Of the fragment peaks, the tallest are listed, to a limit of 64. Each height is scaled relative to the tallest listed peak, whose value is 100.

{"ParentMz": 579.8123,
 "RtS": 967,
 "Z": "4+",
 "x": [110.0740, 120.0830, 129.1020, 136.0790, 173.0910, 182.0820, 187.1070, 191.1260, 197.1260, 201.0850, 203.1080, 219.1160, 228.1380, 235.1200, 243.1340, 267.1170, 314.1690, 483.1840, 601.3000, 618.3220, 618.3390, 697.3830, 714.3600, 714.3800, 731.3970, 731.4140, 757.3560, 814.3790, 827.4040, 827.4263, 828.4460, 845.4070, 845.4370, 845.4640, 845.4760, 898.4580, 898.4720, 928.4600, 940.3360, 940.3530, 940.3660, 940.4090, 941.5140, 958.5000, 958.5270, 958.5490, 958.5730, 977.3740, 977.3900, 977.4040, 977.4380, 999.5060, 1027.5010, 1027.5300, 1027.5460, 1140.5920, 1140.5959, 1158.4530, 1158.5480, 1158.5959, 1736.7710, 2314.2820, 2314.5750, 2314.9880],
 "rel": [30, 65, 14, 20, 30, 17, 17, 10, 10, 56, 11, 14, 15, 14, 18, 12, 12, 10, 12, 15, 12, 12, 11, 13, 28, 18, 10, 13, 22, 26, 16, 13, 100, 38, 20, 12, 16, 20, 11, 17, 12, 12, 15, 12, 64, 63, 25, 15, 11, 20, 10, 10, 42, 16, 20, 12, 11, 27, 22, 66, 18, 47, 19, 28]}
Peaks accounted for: 828.4460 -> y16^2; 136.0790 -> b2^2 +RN; 845.4370 -> b8; 958.5270 -> b9 +L; 1158.5959 -> b11 +EA; 714.3800 -> b13^2 +RL; 898.4720 -> b16^2 +PRD; 1140.5959 -> y11-H2O; 827.4263 -> b8-H2O; 1140.5920 -> b11-H2O; 314.1690 -> int(LEA)
Likeliest peptide: RNSLCSALLEARLPRDSLGSSA
Match confidence: 90%
Other candidates: -
Formula: C95H166N32O33S | Monoisotopic mass: 2315.2016 Da | Precursor mass error: +8.0 ppm | Source protein: Uncharacterized protein C16orf90 (C16orf90, A8MZG2) | Protein positions: 113-134 | Taxon: Homo sapiens | Observed mass: 2315.220 Da

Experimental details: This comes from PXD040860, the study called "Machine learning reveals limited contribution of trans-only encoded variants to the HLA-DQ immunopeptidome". Sample organism: Homo sapiens. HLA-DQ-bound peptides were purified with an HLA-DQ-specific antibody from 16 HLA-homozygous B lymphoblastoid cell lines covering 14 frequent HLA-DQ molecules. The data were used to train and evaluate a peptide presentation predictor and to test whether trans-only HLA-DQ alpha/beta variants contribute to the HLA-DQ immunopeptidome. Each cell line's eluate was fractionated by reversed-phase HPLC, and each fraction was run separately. Recorded for this sample: run type: fraction series; strain: IHW09084; material: HLA-homozygous B lymphoblastoid cells; medium: RPMI with 15% fetal bovine serum and sodium pyruvate; extract: HLA-DQ-bound peptides (SPVL3 antibody affinity eluate); fraction: RP-HPLC fraction 20. The analysis was done without digesting the sample with a protease. Tandem mass spectra were obtained on TripleTOF 5600.